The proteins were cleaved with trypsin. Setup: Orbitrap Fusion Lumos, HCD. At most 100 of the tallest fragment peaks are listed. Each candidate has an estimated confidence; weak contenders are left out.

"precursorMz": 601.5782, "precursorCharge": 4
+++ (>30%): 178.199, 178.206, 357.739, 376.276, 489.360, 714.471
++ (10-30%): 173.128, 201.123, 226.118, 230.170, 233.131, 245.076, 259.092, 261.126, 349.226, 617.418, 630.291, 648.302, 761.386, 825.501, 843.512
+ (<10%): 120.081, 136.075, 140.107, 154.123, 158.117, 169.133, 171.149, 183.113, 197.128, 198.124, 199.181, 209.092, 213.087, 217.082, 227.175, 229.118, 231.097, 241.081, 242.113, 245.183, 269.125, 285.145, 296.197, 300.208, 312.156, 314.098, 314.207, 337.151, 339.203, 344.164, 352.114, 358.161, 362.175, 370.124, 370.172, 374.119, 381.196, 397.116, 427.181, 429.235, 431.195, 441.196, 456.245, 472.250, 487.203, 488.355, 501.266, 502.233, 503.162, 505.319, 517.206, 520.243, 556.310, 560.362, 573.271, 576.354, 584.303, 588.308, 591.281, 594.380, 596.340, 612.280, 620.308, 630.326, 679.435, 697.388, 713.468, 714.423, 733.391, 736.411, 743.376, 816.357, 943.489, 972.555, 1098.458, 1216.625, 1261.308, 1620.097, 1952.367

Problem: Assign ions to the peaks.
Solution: y4 = 714.47 | y1 = 376.28 | y2 = 489.36 | y4^2+ = 357.74 | b7 = 648.30 | y3 = 617.42 | internal PQ = 226.12 | internal DE = 245.08 | b8 = 761.39 | y4-NH3^2+ = 349.23 | b2 = 261.13 | internal EE = 259.09 | a2 = 233.13 | internal IS = 201.12 | internal IS-CO = 173.13 | b7-H2O = 630.29 | whole tag = 230.17 | y5 = 843.51 | y5-H2O = 825.50 | internal DE-CO = 217.08 | b7-CH4SO = 584.30 | internal IIS-H2O = 296.20 | internal DEE = 374.12 | b8-H2O = 743.38 | internal LD = 229.12 | b5-H2O = 502.23 | internal EE-H2O = 241.08 | b10-H2O = 943.49 | b3 = 362.18 | b6 = 591.28 | internal LDE = 358.16 | y6 = 972.56 | y8 = 1216.63 | b5 = 520.24 | b2-CH4SO = 197.13 | a8 = 733.39 | internal IS-H2O = 183.11 | internal DEEE = 503.16 | internal LDEE = 487.20 | b4-H2O = 431.20 | b3-H2O = 344.16 | internal PQ-CO = 198.12 | a7 = 620.31 | b8-CH4SO = 697.39 | internal SLLD = 429.24 | b6-H2O = 573.27 | internal EE-CO = 231.10 | internal IIS = 314.21 | internal II = 227.18 | internal II-CO = 199.18 | b5-CH4SO = 456.25 | y2^2+ = 245.18 | internal PQL = 339.20

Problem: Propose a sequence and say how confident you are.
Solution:
* M[Oxidation]ITSAAGIISLLDEEEPQLK[TMT6plex] | very strong